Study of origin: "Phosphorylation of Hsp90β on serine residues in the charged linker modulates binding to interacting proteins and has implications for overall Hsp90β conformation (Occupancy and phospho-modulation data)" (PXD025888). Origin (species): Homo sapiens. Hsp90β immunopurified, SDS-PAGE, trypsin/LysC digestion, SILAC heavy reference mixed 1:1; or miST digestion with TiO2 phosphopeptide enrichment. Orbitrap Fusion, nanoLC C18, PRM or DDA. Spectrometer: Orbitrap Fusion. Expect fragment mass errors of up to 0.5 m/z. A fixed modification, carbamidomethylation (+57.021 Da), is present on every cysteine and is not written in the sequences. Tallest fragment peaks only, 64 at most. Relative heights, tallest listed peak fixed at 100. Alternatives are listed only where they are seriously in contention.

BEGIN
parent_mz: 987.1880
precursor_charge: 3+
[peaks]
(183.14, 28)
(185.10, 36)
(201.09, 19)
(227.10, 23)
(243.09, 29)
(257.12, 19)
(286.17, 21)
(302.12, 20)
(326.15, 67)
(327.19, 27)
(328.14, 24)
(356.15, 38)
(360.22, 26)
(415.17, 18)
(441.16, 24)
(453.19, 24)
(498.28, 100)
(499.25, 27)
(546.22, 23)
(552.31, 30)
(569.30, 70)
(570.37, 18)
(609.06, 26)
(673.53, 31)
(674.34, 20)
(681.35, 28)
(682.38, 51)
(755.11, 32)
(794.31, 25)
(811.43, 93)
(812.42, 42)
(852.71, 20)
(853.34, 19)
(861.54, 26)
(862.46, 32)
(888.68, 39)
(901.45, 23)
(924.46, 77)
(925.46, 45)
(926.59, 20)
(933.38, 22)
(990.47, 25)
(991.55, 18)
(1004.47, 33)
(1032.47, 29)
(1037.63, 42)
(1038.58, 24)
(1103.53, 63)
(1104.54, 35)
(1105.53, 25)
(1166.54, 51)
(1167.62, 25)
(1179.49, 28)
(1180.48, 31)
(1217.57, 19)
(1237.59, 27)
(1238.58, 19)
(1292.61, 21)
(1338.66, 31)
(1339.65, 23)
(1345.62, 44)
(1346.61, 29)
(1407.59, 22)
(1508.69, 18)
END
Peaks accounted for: y1 185.10 | y3 327.19 | y4 441.16 | y5 498.28 | y6 569.30 | y7 682.38 | y8 811.43 | y9 924.46 | y10 1037.63 | y11 1166.54 | y12 1237.59 | y13 1338.66 | b5 356.15 | b6 453.19 | b6 2+ 227.10 | b7 552.31 | b10 933.38 | b11 1004.47 | b12 1103.53 | b14 1345.62 | b14 2+ 673.53 | b15 1508.69 | b15 2+ 755.11 | y8-NH3 794.31 | b18-H2O 2+ 888.68 | a4 257.12 | y5 13C 499.25 | y6 13C 570.37 | y8 13C 812.42 | y9 13C 925.46 | y10 13C 1038.58 | b12 13C 1104.54 | y11 13C 1167.62 | y12 13C 1238.58 | y13 13C 1339.65 | b14 13C 1346.61
Top candidate: VGAGAPVYM(ox)AAVLEYLTAEILELAGNAAR(+10)
Chance of being right: 99%
Other contenders: none in contention
Mods: oxidation on M9 and a heavy SILAC label on R29; Formula: C126[13C]6H213N29[15N]4O41S; Calculated mass: 2958.5400 Da; Precursor error: +0.7 ppm; Bonds covered: 20 of 28; Order not shown by the fragments: V1-A5, Y8-A10, L13-E14